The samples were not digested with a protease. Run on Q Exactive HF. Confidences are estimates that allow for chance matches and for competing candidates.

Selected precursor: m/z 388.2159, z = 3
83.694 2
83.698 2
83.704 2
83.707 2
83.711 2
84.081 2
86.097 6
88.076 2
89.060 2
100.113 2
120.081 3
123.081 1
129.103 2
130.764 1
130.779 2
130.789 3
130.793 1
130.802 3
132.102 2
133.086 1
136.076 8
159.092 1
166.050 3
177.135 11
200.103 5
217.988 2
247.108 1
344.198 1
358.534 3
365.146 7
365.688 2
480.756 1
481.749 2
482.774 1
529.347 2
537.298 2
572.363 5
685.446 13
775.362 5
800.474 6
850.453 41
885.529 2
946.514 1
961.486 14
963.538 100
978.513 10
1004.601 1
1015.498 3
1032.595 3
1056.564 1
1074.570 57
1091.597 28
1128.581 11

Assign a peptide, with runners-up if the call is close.
* AQYDRQIRL (prob. 0.99)

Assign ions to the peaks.
132.102 [y1] | 529.347 [y4] | 685.446 [y5] | 800.474 [y6] | 963.538 [y7] | 1091.597 [y8] | 200.103 [b2] | 946.514 [y7-NH3] | 1074.570 [y8-NH3] | 537.298 [y8-H2O++] | 86.097 [imm. L/I] | 136.076 [imm. Y]

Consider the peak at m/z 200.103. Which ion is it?
At m/z 200.103 the ion is b2, which denotes the first 2 residues (AQ), charge 1+.

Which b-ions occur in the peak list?
b2.